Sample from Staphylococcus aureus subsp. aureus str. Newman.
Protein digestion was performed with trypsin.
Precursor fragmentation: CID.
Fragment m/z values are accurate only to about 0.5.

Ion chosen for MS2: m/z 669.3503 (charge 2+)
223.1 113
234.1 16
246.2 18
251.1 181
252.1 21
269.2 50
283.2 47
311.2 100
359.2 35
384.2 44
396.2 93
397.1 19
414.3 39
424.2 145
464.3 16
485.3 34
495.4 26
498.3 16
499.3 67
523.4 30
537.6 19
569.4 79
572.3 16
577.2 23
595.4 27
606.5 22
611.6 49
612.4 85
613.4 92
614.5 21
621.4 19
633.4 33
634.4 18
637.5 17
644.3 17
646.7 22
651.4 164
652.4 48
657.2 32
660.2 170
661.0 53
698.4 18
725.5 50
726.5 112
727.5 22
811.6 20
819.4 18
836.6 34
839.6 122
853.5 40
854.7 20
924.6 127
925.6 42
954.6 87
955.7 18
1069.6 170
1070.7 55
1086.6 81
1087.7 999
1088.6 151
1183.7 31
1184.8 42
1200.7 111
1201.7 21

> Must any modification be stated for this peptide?
Yes; a heavy SILAC label on K11.

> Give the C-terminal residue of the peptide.
That is lysine (K).

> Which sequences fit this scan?
HIYAQIIDDNK(+8.01)
Est. probability: 99%
Could also be: none

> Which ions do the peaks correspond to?
223.1 (a2) | 251.1 (b2) | 269.2 (y2) | 384.2 (y3) | 396.2 (b3-H2O) | 397.1 (b3-H2O isotope) | 414.3 (b3) | 485.3 (b4) | 499.3 (y4) | 612.4 (y5) | 613.4 (b5) | 614.5 (b5 isotope) | 660.2 (precursor-H2O++) | 725.5 (y6) | 726.5 (b6) | 727.5 (b6 isotope) | 836.6 (y7-NH3) | 839.6 (b7) | 853.5 (y7) | 924.6 (y8) | 925.6 (y8 isotope) | 954.6 (b8) | 955.7 (b8 isotope) | 1069.6 (b9) | 1087.7 (y9) | 1088.6 (y9 isotope) | 1200.7 (y10) | 1201.7 (y10 isotope)

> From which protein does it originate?
Large ribosomal subunit protein uL18 (rplR, A6QJ76), residues 39 to 49.